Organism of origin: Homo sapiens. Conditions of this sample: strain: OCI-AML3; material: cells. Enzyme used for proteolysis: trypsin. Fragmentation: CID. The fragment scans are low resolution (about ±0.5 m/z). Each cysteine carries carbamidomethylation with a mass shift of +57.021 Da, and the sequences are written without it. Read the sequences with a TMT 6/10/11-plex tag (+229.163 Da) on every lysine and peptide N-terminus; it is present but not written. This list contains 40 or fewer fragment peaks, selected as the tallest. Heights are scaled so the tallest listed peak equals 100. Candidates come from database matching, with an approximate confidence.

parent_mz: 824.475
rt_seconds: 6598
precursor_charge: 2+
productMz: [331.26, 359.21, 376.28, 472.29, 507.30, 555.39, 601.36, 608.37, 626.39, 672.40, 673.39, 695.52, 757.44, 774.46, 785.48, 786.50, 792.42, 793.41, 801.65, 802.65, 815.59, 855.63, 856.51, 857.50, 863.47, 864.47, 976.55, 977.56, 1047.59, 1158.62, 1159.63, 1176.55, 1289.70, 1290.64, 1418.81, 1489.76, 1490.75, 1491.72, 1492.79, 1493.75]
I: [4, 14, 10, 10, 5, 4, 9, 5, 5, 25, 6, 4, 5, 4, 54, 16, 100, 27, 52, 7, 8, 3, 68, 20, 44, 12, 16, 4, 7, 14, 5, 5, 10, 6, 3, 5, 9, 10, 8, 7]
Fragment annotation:
mz,ion
331.26,a1
359.21,b1
376.28,y1
472.29,b2
507.30,y2
601.36,b3
608.37,y3
672.40,b4
673.39,b4+i
695.52,y4
757.44,a5
774.46,y5-18
785.48,b5
786.50,b5+i
792.42,y5
793.41,y5+i
815.59,precursor-18(2+)
856.51,b6
857.50,b6+i
863.47,y6
864.47,y6+i
976.55,y7
977.56,y7+i
1047.59,y8
1158.62,y9-18
1176.55,y9
1289.70,y10
1290.64,y10+i
Sequence: EIT[Formyl]ALAPSTMK (0.90)
Modified residues: formylation on T3
Molecular formula: C67[13C]8H128N14[15N]2O22S
Calculated monoisotopic mass: 1646.9319 Da
Matched intensity: 81%
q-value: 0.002
Stretches of unproven order: none